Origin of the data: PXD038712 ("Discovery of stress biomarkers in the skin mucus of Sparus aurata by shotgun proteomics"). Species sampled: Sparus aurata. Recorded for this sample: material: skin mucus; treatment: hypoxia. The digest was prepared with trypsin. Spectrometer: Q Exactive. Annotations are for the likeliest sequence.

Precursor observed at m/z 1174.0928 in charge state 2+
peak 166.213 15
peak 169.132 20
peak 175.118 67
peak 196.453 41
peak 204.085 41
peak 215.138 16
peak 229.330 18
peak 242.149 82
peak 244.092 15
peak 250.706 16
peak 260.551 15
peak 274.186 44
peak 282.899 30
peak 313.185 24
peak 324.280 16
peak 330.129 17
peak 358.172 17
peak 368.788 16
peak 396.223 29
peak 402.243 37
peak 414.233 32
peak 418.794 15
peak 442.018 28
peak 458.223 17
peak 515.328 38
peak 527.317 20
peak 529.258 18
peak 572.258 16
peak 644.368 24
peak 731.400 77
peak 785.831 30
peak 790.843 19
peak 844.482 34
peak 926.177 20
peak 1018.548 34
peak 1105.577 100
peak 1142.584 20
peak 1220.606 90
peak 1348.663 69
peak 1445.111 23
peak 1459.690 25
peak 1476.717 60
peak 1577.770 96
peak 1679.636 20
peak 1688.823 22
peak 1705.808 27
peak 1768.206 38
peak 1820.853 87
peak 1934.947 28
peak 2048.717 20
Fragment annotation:
  175.118 y1 +R
  274.186 y2 +V
  402.243 y3 +Q
  515.328 y4 +L
  644.368 y5 +E
  731.400 y6 +S
  844.482 y7 +L
  1018.548 y9 +SS
  1105.577 y10 +S
  1220.606 y11 +D
  1348.663 y12 +Q
  1476.717 y13 +Q
  1577.770 y14 +T
  1820.853 y16 +DQ
  242.149 b2 +LQ
  313.185 b3 +A
  414.233 b4 +T
  527.317 b5 +L
  1459.690 y13-17
  396.223 b4-18
  215.138 TL internal
  244.092 DQ internal
  358.172 QTQ internal
  458.223 TLDQ internal
Candidate peptides:
- LQATLDQTQQDSSSLSELQVR | 99%
Molecular formula: C96H163N29O39 | Mass error: +2.0 ppm | Intensity explained: 66% | Bonds covered: 17 of 20 | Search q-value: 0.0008 | Protein: Ribosome binding protein 1a (RRBP1, A0A671YV38) | Protein positions: 566-586 | Protein's organism: Sparus aurata | Precursor neutral mass: 2346.171 Da | Specificity: one end was not made by the enzyme | Stretches of unproven order: L1-Q2, D6-Q7